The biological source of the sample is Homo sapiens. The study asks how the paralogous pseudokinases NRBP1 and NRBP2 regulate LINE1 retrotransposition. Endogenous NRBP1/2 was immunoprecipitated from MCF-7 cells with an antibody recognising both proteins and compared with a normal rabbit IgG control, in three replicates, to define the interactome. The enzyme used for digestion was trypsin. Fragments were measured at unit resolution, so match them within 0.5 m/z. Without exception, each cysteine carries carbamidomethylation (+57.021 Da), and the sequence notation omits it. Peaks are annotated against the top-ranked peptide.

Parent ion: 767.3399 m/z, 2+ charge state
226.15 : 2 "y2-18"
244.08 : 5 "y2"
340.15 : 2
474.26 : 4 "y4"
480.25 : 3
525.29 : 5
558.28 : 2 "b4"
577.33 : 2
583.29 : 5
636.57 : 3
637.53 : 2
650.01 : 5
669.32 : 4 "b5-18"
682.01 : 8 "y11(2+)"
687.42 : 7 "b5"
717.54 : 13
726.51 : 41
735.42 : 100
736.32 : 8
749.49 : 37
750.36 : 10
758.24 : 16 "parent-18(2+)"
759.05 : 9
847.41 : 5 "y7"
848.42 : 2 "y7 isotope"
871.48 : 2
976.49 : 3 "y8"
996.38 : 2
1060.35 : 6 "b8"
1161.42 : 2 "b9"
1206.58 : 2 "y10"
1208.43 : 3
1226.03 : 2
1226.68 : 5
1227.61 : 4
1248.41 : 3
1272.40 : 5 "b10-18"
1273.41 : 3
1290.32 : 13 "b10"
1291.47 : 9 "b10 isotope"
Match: [Acetyl]-ERTEEPM[Oxidation]ETEPK
Est. probability: 75%
Also possible: none close